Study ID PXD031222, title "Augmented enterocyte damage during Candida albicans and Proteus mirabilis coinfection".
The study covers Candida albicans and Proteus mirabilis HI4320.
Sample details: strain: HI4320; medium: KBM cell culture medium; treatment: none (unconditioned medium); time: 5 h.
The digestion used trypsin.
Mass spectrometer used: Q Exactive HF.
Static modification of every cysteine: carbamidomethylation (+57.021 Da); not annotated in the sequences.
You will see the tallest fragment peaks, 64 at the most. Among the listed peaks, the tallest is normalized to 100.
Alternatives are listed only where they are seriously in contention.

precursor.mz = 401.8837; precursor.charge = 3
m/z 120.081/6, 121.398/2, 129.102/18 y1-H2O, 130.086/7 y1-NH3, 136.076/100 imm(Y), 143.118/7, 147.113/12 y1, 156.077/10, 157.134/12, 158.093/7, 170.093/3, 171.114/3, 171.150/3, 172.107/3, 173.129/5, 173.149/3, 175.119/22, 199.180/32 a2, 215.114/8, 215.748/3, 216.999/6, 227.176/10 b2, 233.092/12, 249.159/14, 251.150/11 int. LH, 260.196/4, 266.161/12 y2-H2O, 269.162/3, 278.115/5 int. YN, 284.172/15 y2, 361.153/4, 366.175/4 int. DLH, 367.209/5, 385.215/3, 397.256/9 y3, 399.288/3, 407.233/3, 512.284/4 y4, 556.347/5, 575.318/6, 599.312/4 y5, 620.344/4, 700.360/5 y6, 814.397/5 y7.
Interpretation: LLYNTSDLHK
Confidence: 99%
Mods: none; Source protein: Periplasmic oligopeptide-binding protein OppA (oppA, B4EXB0); Position in protein: 391-400; Organism: Proteus mirabilis